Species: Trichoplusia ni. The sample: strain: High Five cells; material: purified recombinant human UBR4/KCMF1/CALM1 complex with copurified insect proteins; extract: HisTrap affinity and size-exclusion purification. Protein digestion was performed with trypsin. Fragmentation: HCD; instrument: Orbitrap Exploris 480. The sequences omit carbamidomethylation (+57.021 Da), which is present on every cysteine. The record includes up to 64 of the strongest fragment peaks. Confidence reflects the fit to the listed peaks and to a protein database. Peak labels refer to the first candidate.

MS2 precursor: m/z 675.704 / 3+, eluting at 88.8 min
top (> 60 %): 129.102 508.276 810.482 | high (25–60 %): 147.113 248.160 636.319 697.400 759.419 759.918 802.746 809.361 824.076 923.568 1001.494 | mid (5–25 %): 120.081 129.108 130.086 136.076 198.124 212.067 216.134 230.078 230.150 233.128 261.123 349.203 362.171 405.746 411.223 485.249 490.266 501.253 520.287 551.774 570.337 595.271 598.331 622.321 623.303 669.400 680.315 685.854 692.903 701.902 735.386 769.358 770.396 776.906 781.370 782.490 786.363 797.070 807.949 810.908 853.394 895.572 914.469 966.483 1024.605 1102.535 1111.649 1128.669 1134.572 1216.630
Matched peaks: 147.11 [y1], 248.16 [y2], 411.22 [y3], 508.28 [y4], 623.30 [y5], 786.36 [y6], 914.47 [y7], 1001.49 [y8], 501.25 [y8++], 1102.54 [y9], 551.77 [y9++], 230.08 [b2], 485.25 [b4], 598.33 [b5], 697.40 [b6], 349.20 [b6++], 810.48 [b7], 405.75 [b7++], 923.57 [b8], 1024.61 [b9], 1111.65 [b10], 701.90 [b12++], 759.42 [b13++], 807.95 [b14++], 129.10 [y1-H2O], 130.09 [y1-NH3], 230.15 [y2-H2O], 490.27 [y4-H2O], 212.07 [b2-H2O], 692.90 [b12-H2O++], 570.34 [a5], 669.40 [a6], 782.49 [a7], 895.57 [a8], 198.12 [SK-H2O internal], 216.13 [SK internal], 233.13 [PY-CO internal], 261.12 [PY internal], 362.17 [PYT internal], 136.08 [Y immonium], 759.92 [b13++ M+1]
Possible peptides:
1. [+43.0058]-GEVRLVIITSKYDPYTK: 0.80
Measured neutral mass: 2024.090 Da